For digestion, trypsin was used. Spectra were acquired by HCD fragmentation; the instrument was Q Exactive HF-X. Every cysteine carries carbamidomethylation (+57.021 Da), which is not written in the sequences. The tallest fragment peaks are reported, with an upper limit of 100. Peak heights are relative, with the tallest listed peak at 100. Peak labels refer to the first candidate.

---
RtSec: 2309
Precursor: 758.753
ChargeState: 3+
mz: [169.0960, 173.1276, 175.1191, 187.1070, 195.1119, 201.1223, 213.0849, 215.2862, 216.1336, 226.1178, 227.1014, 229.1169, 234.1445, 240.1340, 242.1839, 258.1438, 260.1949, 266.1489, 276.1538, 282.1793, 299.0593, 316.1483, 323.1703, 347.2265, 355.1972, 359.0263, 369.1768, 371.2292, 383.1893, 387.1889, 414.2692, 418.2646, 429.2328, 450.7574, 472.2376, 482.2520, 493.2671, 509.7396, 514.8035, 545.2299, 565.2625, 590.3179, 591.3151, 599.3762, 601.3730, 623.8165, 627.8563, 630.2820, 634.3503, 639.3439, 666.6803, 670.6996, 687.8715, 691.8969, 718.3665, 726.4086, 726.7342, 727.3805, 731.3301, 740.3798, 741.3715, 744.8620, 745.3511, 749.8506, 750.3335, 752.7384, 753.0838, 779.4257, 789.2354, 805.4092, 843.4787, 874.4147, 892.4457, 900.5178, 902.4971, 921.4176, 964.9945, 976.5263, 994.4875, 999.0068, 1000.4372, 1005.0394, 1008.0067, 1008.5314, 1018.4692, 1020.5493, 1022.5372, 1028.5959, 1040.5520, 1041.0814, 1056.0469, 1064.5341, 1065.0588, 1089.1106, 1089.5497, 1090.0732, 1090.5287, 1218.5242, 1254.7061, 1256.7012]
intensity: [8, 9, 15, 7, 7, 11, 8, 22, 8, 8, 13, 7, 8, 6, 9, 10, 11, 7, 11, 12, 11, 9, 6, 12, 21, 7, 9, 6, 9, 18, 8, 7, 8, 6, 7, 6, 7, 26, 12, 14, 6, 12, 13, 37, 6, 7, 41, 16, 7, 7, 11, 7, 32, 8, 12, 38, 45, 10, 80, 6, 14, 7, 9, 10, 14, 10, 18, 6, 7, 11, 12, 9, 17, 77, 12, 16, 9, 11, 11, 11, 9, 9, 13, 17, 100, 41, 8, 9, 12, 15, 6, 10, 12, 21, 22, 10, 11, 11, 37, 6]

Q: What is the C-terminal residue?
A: K, that is, lysine.

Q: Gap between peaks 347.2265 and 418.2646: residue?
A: Gap of 71.0381 observed, consistent with residue mass 71.0371 for alanine (A).

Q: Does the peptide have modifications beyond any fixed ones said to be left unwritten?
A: No, there is none to report.

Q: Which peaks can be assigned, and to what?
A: 260.1949 = y2 | 347.2265 = y3 | 418.2646 = y4 | 900.5178 = y9 | 450.7574 = y9^2 | 1028.5959 = y10 | 514.8035 = y10^2 | 1254.7061 = y12 | 627.8563 = y12^2 | 691.8969 = y13^2 | 976.5263 = y19^2 | 1005.0394 = y20^2 | 1040.5520 = y21^2 | 1089.1106 = y22^2 | 195.1119 = b2 | 266.1489 = b3 | 323.1703 = b4 | 590.3179 = b7 | 805.4092 = b9 | 892.4457 = b10 | 1020.5493 = b11 | 623.8165 = b13^2 | 687.8715 = b14^2 | 1008.0067 = b21^2 | 242.1839 = y2-18 | 201.1223 = y4-17^2 | 726.4086 = y14-18^2 | 727.3805 = b15-18^2 | 999.0068 = b21-18^2 | 1056.0469 = b22-17^2 | 752.7384 = p-18^3 | 753.0838 = p-17^3 | 226.1178 = int PAG | 355.1972 = int KPE

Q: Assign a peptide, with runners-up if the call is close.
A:
  PPAGPGIQSSKPEKPNASLASIK: almost certain, 99%

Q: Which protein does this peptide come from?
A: NAD(P)H-Nitrate reductase (Nia, D8LQI2), residues 2 to 24.